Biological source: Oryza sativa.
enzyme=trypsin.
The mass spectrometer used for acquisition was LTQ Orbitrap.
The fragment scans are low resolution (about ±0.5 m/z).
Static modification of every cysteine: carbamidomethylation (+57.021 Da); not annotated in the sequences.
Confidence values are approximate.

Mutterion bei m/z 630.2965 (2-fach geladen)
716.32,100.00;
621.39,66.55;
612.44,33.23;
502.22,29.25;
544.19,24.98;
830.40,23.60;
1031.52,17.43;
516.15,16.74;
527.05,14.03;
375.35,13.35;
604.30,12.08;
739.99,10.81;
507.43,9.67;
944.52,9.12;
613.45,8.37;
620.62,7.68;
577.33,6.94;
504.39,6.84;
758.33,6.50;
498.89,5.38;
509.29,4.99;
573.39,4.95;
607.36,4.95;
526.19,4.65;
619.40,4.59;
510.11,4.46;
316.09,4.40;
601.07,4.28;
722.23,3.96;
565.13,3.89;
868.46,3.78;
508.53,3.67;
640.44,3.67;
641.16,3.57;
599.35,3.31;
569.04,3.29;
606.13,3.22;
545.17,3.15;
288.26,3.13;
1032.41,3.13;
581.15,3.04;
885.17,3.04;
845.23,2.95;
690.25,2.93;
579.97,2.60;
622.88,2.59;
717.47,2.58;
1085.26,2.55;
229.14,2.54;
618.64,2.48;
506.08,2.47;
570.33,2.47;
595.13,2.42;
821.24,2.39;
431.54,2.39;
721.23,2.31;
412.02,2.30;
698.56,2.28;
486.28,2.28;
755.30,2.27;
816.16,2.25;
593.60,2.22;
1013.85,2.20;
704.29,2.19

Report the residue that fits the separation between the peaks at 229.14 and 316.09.
Between the peaks lies a gap of 86.95, matching serine (S), for which the residue mass is 87.03.

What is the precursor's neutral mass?
(m/z − 1.00728) × 2 = 1258.578 Da.

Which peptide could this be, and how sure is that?
* LDSNNPDESLR (prob. 99%)

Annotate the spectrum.
229.14 is b2; 316.09 is b3; 375.35 is y3; 486.28 is y4-H2O; 504.39 is y4; 507.43 is y9-H2O^2; 516.15 is y9^2 or a5; 526.19 is b5-H2O; 544.19 is b5; 545.17 is b5 iso1; 619.40 is y5; 621.39 is parent-H2O^2; 716.32 is y6; 717.47 is y6 iso1; 830.40 is y7; 868.46 is b8-NH3; 944.52 is y8; 1031.52 is y9; 1032.41 is y9 iso1